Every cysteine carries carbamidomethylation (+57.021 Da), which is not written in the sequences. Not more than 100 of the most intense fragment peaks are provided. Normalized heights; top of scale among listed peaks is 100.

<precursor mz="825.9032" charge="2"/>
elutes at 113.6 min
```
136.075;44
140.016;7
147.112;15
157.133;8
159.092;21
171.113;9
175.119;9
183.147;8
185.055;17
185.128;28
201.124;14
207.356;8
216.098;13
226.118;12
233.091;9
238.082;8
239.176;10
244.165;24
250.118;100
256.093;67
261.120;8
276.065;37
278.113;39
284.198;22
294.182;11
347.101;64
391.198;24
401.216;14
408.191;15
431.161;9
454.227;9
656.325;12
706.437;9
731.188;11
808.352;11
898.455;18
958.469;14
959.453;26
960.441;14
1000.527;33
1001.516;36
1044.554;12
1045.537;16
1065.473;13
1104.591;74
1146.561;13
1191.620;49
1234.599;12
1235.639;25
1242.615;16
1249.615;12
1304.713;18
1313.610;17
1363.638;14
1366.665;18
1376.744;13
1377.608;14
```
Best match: DCALSPDELKDLFK
Probability: 90%
Chemical formula: C72H115N17O25S; Calculated monoisotopic mass: 1649.7971 Da; Explained intensity: 22%; Bond coverage: 6 of 13; Protein: Mitochondrial Rho GTPase 1 (RHOT1, Q8IXI2)
Fragment annotation: 147.112 (y1), 294.182 (y2), 1104.591 (y9), 1191.620 (y10), 1304.713 (y11), 276.065 (b2), 347.101 (b3)

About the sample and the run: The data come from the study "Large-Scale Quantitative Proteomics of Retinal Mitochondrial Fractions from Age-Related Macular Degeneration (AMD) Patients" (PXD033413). Source species: Homo sapiens. Conditions of this sample: material: retinal pigment epithelium, organelle-enriched fraction; clinical group: early AMD (Minnesota Grading System stage 2). Peptides were generated by digestion with trypsin. The spectra were recorded on Orbitrap Fusion Lumos.